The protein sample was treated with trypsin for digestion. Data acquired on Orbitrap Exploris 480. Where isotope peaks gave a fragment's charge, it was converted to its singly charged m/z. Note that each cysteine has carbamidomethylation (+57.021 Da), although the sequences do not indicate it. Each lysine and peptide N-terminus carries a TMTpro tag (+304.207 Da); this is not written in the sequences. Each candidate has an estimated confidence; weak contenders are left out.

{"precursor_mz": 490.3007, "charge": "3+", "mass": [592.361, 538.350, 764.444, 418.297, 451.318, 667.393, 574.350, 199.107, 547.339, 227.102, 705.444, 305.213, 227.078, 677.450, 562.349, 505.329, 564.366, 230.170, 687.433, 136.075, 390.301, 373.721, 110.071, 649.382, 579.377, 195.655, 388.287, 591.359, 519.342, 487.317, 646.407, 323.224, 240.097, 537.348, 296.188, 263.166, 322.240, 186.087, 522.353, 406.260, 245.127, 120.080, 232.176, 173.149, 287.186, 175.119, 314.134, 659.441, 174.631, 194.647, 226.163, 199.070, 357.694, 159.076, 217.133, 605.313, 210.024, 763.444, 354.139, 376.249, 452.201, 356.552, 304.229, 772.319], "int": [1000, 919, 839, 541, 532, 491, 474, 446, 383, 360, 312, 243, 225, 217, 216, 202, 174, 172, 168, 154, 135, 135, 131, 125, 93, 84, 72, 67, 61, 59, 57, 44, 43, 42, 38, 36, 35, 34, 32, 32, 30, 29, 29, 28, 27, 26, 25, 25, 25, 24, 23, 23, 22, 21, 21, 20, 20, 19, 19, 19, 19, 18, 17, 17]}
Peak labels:
  592.361 b3+
  538.350 y2+
  764.444 y4+
  418.297 b1+
  451.318 y1+
  667.393 y3+
  574.350 b3-H2O+
  199.107 int(PE-CO)
  227.102 int(PE)
  705.444 b4+
  305.213 cleaved tag
  677.450 a4+
  505.329 b2+
  564.366 a3+
  687.433 b4-H2O+
  390.301 a1+
  373.721 y4-H2O++
  649.382 y3-H2O+
  487.317 b2-H2O+
  314.134 int(PES)
  226.163 y1++
Top candidate: LSSIPESK [99%]
Modified residues: only the fixed ones
Formula: C53[13C]14H115N11[15N]4O20
Monoisotopic mass: 1467.8794 Da
Precursor mass error: +0.6 ppm
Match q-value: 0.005
Precursor neutral mass: 1467.880 Da